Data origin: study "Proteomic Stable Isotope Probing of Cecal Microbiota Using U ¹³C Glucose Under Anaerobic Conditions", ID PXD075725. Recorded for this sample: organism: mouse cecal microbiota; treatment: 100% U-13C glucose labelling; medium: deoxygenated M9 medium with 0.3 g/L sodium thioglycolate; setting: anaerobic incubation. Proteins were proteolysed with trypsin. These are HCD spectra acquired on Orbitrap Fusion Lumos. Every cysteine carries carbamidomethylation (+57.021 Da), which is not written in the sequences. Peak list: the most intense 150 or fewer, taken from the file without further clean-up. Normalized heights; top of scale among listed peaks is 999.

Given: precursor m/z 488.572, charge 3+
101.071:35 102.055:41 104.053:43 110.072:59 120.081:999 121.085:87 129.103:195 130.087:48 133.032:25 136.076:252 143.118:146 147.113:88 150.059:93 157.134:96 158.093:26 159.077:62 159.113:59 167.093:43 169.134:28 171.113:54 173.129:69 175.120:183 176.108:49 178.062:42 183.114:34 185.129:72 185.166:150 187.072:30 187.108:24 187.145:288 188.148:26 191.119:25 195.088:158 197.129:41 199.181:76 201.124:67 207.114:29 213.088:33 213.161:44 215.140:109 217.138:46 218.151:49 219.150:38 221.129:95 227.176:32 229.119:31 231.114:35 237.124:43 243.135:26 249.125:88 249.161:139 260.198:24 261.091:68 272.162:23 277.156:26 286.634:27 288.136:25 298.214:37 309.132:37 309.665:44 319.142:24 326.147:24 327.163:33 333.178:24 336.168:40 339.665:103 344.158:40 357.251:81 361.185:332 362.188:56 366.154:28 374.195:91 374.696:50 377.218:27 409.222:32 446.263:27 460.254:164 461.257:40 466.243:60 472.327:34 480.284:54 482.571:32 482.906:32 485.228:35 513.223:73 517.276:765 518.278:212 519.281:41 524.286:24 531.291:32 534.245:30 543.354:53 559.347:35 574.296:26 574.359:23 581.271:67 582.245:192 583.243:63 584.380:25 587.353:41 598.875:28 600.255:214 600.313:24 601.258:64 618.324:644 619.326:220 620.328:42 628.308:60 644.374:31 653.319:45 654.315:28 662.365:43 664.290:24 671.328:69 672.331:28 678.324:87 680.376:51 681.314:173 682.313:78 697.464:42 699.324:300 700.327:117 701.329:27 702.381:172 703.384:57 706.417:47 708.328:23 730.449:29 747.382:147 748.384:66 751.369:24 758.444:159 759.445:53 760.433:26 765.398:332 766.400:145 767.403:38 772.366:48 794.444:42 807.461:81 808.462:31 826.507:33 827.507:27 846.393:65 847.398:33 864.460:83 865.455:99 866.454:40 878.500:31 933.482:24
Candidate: GHNGFSVFTGVGER (0.99)
Chemical formula: C64H94N20O20; Calculated mass: 1462.6953 Da; Cleavages seen: 11 of 13; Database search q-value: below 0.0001; Measured neutral mass: 1462.694 Da
Identified fragments: 120.08 imm. F; 517.28 y5; 618.32 y6; 361.19 y3; 765.40 y7; 699.32 b7; 619.33 y6 isotope; 600.26 b6; 518.28 y5 isotope; 582.25 b6-H2O; 175.12 y1; 681.31 b7-H2O; 460.25 y4; 195.09 b2; 747.38 y7-H2O; 766.40 y7 isotope; 700.33 b7 isotope; 221.13 internal FT-CO; 374.20 y7-H2O++; 249.13 internal FT; 121.09 imm. F isotope; 864.46 y8; 682.31 b7-H2O isotope; 513.22 b5; 671.33 a7; 748.38 y7-H2O isotope; 846.39 b8; 601.26 b6 isotope; 583.24 b6-H2O isotope; 159.08 internal TG; 110.07 imm. H; 159.11 internal SV-CO; 362.19 y3 isotope; 374.70 y7-H2O++ isotope; 309.67 y6++; 167.09 a2; 620.33 y6 2nd isotope; 519.28 y5 2nd isotope; 102.06 imm. E; 344.16 y3-NH3; 461.26 y4 isotope; 767.40 y7 2nd isotope; 309.13 b3; 485.23 a5; 231.11 internal FT-H2O; 847.40 b8 isotope; 482.91 parent-H2O+++ isotope; 482.57 parent-H2O+++; 187.07 internal GE; 366.15 b4; 672.33 a7 isotope; 701.33 b7 2nd isotope; 158.09 y1-NH3; 319.14 internal NGF; 933.48 y9-H2O; 600.31 y6-H2O; 187.11 internal SV
Probable co-eluting peptide: GLTYSVPLK/2 at m/z 489.29, with 147.11 y1; 171.11 b2; 260.20 y2; 272.16 b3; 357.25 y3; 543.35 y5; 706.42 y6; 807.46 y7